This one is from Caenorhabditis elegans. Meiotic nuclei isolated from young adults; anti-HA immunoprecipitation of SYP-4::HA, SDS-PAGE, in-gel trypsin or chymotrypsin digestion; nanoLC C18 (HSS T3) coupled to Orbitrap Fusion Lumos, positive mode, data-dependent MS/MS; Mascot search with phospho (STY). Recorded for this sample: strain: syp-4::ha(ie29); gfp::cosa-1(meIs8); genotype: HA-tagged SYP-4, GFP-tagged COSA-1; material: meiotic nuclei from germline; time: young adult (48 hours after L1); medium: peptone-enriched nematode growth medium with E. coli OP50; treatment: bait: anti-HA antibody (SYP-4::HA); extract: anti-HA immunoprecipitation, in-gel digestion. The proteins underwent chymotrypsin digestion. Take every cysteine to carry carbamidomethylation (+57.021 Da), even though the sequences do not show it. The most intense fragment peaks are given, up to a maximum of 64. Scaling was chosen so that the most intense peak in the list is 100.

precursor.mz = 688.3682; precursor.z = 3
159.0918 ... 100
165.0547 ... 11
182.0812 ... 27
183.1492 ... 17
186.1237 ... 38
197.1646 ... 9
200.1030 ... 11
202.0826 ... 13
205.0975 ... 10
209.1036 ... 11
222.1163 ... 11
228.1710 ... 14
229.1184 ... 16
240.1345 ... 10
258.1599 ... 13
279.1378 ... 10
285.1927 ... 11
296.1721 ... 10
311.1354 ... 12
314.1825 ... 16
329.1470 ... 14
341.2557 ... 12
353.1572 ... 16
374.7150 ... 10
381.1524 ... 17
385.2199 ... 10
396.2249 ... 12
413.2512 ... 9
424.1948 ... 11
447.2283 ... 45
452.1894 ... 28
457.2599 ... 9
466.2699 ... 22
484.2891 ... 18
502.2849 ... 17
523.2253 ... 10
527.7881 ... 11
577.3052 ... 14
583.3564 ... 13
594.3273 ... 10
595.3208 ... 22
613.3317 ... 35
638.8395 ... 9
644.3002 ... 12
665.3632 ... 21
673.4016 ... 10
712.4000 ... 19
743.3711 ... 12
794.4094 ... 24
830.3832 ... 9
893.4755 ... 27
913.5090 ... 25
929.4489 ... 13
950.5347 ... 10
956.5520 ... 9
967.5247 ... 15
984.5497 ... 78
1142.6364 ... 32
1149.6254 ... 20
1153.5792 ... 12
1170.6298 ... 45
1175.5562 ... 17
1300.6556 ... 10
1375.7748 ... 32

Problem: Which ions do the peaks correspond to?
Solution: 182.0812 y1 +Y | 466.2699 y4 +GKV | 594.3273 y5 +Q | 665.3632 y6 +A | 794.4094 y7 +E | 893.4755 y8 +V | 341.2557 b3 +KIV | 913.5090 b9 | 457.2599 b9²⁺ | 984.5497 b10 +A | 1170.6298 b11 +W | 577.3052 y5-NH3 | 967.5247 b10-NH3 | 956.5520 a10 | 1142.6364 a11 | 285.1927 int(GKV) | 311.1354 int(EAQ-H2O) | 314.1825 int(QGK) | 329.1470 int(EAQ) | 385.2199 int(AQGK) | 413.2512 int(QGKV) | 159.0918 W immonium

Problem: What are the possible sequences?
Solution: KIVKASNGDAWVEAQGKVY 99%

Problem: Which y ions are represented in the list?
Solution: y1, y4, y5, y6, y7 and y8.